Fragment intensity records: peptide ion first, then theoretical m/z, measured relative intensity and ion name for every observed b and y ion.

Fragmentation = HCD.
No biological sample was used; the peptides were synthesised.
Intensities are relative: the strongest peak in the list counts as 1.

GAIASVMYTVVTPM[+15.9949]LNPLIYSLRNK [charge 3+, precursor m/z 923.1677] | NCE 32
• 147.113; 0.05 <y1>
• 242.150; 0.63 <b3>
• 261.156; 0.09 <y2>
• 313.187; 0.22 <b4>
• 400.219; 0.12 <b5>
• 417.257; 0.12 <y3>
• 499.287; 0.14 <b6>
• 617.373; 0.21 <y5>
• 630.328; 0.06 <b7>
• 780.436; 0.68 <y6>
• 787.940; 1.00 <y13^2+>
• 838.464; 0.47 <y14^2+>
• 887.998; 0.22 <y15^2+>
• 893.520; 0.23 <y7>
• 937.532; 0.09 <y16^2+>
• 988.056; 0.21 <y17^2+>
• 1069.588; 0.15 <y18^2+>
• 1103.657; 0.97 <y9>
• 1135.108; 0.14 <y19^2+>
• 1184.642; 0.08 <y20^2+>
• 1217.700; 0.33 <y10>
• 1330.784; 0.18 <y11>
• 1574.872; 0.74 <y13>
• 1675.920; 0.23 <y14>
• 1774.988; 0.08 <y15>

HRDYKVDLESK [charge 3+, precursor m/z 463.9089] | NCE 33
• 147.113; 0.41 <y1>
• 147.587; 0.02 <b2^2+>
• 205.101; 0.12 <b3^2+>
• 234.145; 0.95 <y2>
• 286.632; 0.04 <b4^2+>
• 294.167; 0.10 <b2>
• 345.687; 0.02 <y6^2+>
• 350.680; 0.98 <b5^2+>
• 363.187; 0.13 <y3>
• 400.214; 0.40 <b6^2+>
• 409.194; 1.00 <b3>
• 409.735; 0.10 <y7^2+>
• 457.728; 0.44 <b7^2+>
• 476.271; 0.29 <y4>
• 491.266; 0.27 <y8^2+>
• 514.270; 0.22 <b8^2+>
• 548.780; 0.02 <y9^2+>
• 572.258; 0.22 <b4>
• 578.791; 0.30 <b9^2+>
• 591.298; 0.61 <y5>
• 622.307; 0.10 <b10^2+>
• 626.830; 0.04 <y10^2+>
• 690.367; 0.55 <y6>
• 700.353; 0.36 <b5>
• 799.421; 0.04 <b6>
• 818.462; 0.05 <y7>
• 914.448; 0.06 <b7>
• 981.525; 0.01 <y8>

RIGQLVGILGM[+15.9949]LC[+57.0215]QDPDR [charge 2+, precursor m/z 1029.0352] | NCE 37
• 175.119; 0.41 <y1>
• 387.199; 1.00 <y3>
• 455.272; 0.01 <b4>
• 667.425; 0.01 <b6>
• 724.446; 0.02 <b7>
• 790.315; 0.01 <y6>
• 837.531; 0.03 <b8>
• 950.615; 0.02 <b9>
• 1007.636; 0.01 <b10>

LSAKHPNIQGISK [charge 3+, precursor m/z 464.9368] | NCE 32
• 147.113; 0.22 <y1>
• 201.123; 0.17 <b2>
• 234.145; 0.43 <y2>
• 269.161; 0.02 <b5^2+>
• 323.200; 0.01 <y6^2+>
• 347.229; 0.04 <y3>
• 374.709; 0.14 <b7^2+>
• 400.255; 0.05 <b4>
• 404.250; 0.26 <y4>
• 428.748; 0.37 <y8^2+>
• 431.251; 0.02 <b8^2+>
• 495.280; 0.02 <b9^2+>
• 497.277; 0.39 <y9^2+>
• 523.791; 0.11 <b10^2+>
• 532.309; 0.17 <y5>
• 537.314; 0.07 <b5>
• 561.325; 0.10 <y10^2+>
• 596.844; 0.23 <y11^2+>
• 623.849; 0.02 <b12^2+>
• 640.359; 0.99 <y12^2+>
• 645.393; 0.20 <y6>
• 748.410; 0.07 <b7>
• 759.436; 0.23 <y7>
• 856.489; 1.00 <y8>
• 861.494; 0.02 <b8>
• 993.548; 0.17 <y9>
• 1046.574; 0.11 <b10>

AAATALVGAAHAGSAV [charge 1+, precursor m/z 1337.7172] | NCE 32
• 315.166; 0.13 <b4>
• 386.203; 0.42 <b5>
• 404.214; 0.06 <y5>
• 499.287; 0.34 <b6>
• 541.273; 1.00 <y6>
• 598.356; 0.26 <b7>
• 612.310; 0.35 <y7>
• 655.377; 0.28 <b8>
• 683.347; 0.22 <y8>
• 726.414; 0.31 <b9>
• 740.369; 0.58 <y9>
• 797.452; 0.16 <b10>
• 839.437; 0.20 <y10>
• 934.510; 0.62 <b11>
• 952.521; 0.13 <y11>
• 1005.548; 0.48 <b12>
• 1062.569; 0.19 <b13>
• 1149.601; 0.19 <b14>
• 1220.638; 0.14 <b15>

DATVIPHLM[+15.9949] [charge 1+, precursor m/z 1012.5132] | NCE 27
• 279.137; 0.04 <y2>
• 288.119; 0.03 <b3>
• 387.187; 0.09 <b4>
• 416.196; 0.04 <y3>
• 500.271; 0.04 <b5>
• 513.249; 1.00 <y4>
• 597.324; 0.01 <b6>
• 626.333; 0.07 <y5>
• 725.401; 0.01 <y6>
• 826.449; 0.01 <y7>
• 847.467; 0.11 <b8>
• 897.486; 0.02 <y8>

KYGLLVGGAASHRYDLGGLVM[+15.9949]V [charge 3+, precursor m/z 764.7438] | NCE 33
• 118.086; 0.08 <y1>
• 265.122; 1.00 <y2>
• 292.166; 0.07 <b2>
• 349.187; 0.03 <b3>
• 364.190; 0.14 <y3>
• 462.271; 0.07 <b4>
• 575.355; 0.08 <b5>
• 655.870; 0.03 <b13^2+>
• 674.424; 0.15 <b6>
• 737.402; 0.04 <b14^2+>
• 794.915; 0.16 <b15^2+>
• 819.428; 0.06 <y8>
• 851.457; 0.06 <b16^2+>
• 859.504; 0.05 <b9>
• 879.968; 0.06 <b17^2+>
• 908.479; 0.78 <b18^2+>
• 930.541; 0.03 <b10>
• 965.021; 0.89 <b19^2+>
• 1014.555; 0.47 <b20^2+>
• 1088.073; 0.04 <b21^2+>

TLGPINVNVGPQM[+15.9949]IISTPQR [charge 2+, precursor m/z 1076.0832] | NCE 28
• 175.119; 0.05 <y1>
• 400.230; 0.55 <y3>
• 482.297; 0.06 <b5>
• 501.278; 0.15 <y4>
• 588.310; 0.40 <y5>
• 596.340; 0.05 <b6>
• 695.409; 0.19 <b7>
• 701.394; 0.24 <y6>
• 809.452; 0.06 <b8>
• 814.478; 0.04 <y7>
• 908.520; 0.30 <b9>
• 940.507; 0.13 <y17^2+>
• 969.017; 0.31 <y18^2+>
• 1186.625; 0.25 <y10>
• 1243.646; 1.00 <y11>
• 1342.715; 0.17 <y12>
• 1456.758; 0.29 <y13>
• 1669.869; 0.05 <y15>